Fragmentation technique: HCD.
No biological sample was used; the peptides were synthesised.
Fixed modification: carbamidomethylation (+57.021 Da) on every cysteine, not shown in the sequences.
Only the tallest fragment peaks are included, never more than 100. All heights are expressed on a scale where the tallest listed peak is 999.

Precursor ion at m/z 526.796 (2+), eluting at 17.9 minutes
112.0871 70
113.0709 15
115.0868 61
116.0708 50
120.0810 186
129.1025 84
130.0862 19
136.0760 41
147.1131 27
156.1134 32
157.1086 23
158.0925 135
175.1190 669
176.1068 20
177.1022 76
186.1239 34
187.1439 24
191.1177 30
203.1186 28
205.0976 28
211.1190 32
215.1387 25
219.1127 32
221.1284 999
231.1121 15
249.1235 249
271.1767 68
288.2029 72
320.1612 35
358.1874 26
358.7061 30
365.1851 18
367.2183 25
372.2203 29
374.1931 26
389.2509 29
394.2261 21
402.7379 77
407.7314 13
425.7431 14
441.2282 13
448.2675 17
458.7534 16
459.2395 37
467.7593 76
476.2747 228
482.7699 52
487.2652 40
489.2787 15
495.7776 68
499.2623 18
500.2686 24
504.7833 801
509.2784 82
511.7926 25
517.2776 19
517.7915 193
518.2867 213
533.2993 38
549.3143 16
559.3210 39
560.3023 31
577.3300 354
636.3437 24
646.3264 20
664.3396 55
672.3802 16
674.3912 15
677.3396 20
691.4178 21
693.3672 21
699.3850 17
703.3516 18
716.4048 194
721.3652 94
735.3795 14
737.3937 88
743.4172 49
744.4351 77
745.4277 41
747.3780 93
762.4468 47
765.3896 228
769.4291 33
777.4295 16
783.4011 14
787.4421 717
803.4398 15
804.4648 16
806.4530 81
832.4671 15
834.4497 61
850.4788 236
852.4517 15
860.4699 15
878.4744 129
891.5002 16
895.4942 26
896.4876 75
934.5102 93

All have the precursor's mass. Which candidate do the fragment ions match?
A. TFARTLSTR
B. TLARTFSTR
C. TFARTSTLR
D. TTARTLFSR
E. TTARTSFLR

Candidate C: TFARTSTLR. b and y ions matched: 10 for A, 5 for B, 12 for C, 5 for D and 7 for E.

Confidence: near certain, 99%
Explained peaks:
ion	m/z
a2	221.1284
y7-NH3	787.4421
y1	175.1190
y5	577.3300
b2	249.1235
a8	850.4788
b7	765.3896
p-NH3++	518.2867
y6-NH3	716.4048
p-H2O++	517.7915
immonium F	120.0810
y1-NH3	158.0925
b8	878.4744
y8-NH3	934.5102
b7-H2O	747.3780
a7	737.3937
y7++	402.7379
y8-NH3++	467.7593
y2	288.2029
immonium R-NH3	112.0871
y2-NH3	271.1767
b6	664.3396
y5-H2O	559.3210
b4-NH3	459.2395
b3	320.1612
internal-FA	219.1127
y5-NH3	560.3023
internal-FA-CO	191.1177
y6-NH3++	358.7061
y3-NH3	372.2203
y3	389.2509
b7-H2O++	374.1931
internal-TL	215.1387
y6++	367.2183
internal-TL-CO	187.1439
a6	636.3437
y1-H2O	157.1086
y7-NH3++	394.2261
b6-H2O	646.3264
y7	804.4648
b2-H2O	231.1121
b8-H2O	860.4699